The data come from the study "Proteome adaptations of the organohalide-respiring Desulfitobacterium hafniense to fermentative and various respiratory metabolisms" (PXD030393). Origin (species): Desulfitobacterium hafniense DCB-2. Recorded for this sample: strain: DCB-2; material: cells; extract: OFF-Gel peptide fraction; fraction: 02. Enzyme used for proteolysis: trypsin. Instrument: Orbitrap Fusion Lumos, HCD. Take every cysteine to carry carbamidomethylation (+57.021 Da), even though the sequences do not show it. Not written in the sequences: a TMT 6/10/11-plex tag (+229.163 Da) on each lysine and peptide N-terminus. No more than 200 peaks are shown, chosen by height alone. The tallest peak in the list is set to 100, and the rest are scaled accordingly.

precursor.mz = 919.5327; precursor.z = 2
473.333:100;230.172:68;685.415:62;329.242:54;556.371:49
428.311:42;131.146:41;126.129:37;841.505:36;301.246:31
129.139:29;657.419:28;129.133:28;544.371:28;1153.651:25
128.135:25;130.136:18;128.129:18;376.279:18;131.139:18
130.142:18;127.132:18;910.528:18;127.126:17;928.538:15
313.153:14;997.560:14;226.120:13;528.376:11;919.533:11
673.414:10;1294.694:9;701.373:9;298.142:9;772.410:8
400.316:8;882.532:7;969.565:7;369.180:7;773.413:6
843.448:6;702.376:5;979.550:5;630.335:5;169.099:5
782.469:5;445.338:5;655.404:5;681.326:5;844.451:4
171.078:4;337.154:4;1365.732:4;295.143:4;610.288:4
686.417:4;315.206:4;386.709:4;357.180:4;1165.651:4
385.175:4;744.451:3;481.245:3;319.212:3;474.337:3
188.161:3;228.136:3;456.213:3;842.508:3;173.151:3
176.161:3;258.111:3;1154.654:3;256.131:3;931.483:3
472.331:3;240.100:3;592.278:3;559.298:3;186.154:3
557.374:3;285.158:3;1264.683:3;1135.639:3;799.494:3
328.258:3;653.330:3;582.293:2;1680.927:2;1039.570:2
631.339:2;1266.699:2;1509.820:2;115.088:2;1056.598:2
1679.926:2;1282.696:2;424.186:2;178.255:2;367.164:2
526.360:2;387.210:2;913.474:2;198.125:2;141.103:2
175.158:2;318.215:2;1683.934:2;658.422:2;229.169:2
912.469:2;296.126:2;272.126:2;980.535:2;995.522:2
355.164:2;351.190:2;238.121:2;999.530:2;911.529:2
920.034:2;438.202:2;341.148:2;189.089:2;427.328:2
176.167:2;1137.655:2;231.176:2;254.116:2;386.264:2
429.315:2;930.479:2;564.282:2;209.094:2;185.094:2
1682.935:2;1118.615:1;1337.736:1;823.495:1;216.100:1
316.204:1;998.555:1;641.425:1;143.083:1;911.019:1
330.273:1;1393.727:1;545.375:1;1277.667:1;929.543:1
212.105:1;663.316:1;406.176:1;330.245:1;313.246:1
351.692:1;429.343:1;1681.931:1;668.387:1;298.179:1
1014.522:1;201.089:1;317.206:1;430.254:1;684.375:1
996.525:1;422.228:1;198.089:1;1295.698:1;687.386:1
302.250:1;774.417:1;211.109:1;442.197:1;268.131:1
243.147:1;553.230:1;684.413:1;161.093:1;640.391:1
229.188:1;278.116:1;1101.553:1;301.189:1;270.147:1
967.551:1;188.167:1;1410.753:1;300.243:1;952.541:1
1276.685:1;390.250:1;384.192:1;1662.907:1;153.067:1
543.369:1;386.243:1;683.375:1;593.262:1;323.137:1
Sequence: VVQEPQSPAEAPK (prob. 0.99)
Modified residues: only the fixed ones
Calculated monoisotopic mass: 1837.0351 Da
Precursor error: +8.6 ppm
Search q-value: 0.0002
Species: Desulfitobacterium hafniense
Precursor neutral mass: 1837.051 Da
Peak assignments:
376.279  y1
473.333  y2
544.371  y3
673.414  y4
744.451  y5
841.505  y6
928.538  y7
1056.598  y8
1153.651  y9
1282.696  y10
1410.753  y11
1509.820  y12
329.242  b1
428.311  b2
556.371  b3
685.415  b4
782.469  b5
910.528  b6
997.560  b7
1165.651  b9
1294.694  b10
1365.732  b11
526.360  y3-H2O
655.404  y4-H2O
823.495  y6-H2O
1039.570  y8-NH3
1135.639  y9-H2O
1264.683  y10-H2O
1393.727  y11-NH3
668.387  b4-NH3
979.550  b7-H2O
980.535  b7-NH3
1276.685  b10-H2O
1277.667  b10-NH3
301.246  a1
400.316  a2
528.376  a3
657.419  a4
882.532  a6
969.565  a7
1137.655  a9
1266.699  a10
1337.736  a11
919.533  precursor^2
141.103  int PA-CO
169.099  int PA
185.094  int SP
198.089  int QS-H2O
198.125  int PQ-CO
201.089  int AE
216.100  int QS
226.120  int PQ
228.136  int VQ
238.121  int SPA-H2O
240.100  int QE-H2O
254.116  int AEA-H2O
256.131  int SPA
258.111  int QE
272.126  int AEA
295.143  int PQS-H2O
298.142  int PAE
313.153  int PQS
337.154  int QEP-H2O
355.164  int QEP
357.180  int VQE
369.180  int PAEA
384.192  int QSPA
385.175  int SPAE
442.197  int EPQS
481.245  int PQSPA
610.288  int PQSPAE
230.172  intact tag
126.129  reporter
127.126  reporter
127.132  reporter
128.129  reporter
128.135  reporter
129.133  reporter
129.139  reporter
130.136  reporter
130.142  reporter
131.139  reporter
131.146  reporter
231.176  intact tag+i
302.250  a1+i
330.245  b1+i
429.315  b2+i
474.337  y2+i
545.375  y3+i
557.374  b3+i
658.422  a4+i
686.417  b4+i
842.508  y6+i
911.529  b6+i
920.034  precursor^2+i
929.543  y7+i
998.555  b7+i
1154.654  y9+i
1295.698  b10+i